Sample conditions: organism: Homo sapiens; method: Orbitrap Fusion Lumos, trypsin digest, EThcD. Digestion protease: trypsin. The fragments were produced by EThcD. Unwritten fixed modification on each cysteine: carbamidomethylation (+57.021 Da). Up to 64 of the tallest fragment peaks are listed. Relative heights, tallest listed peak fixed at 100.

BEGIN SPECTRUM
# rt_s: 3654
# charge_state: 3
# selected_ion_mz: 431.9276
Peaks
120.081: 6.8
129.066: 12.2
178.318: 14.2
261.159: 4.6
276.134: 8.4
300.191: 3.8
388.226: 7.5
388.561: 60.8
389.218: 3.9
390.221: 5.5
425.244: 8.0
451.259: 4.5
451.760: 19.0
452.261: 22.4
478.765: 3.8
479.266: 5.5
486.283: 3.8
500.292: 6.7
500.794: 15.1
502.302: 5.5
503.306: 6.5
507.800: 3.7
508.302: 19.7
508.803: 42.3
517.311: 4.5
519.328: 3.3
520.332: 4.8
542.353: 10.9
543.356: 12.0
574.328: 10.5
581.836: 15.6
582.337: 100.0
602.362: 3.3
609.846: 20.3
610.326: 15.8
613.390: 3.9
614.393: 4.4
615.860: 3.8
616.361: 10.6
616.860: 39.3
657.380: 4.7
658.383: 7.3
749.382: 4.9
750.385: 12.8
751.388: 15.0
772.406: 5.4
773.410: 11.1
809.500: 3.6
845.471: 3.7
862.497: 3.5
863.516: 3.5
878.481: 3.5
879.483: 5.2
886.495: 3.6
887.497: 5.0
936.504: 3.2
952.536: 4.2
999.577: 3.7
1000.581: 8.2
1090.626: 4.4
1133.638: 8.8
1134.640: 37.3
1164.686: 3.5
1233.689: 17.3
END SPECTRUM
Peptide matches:
1. FLAHAPANILVK	high, 85%
Formula: C62H100N16O14 | Monoisotopic mass: 1292.7605 Da | Matched intensity: 6% | Bond coverage: 4 of 11 | Measured neutral mass: 1292.761 Da
Marked peaks: 574.328 b_11++, 120.081 imm. F, 261.159 b_2, 517.311 y_10++, 952.536 c_9, 486.283 c_4, 809.500 z_8, 1164.686 c_11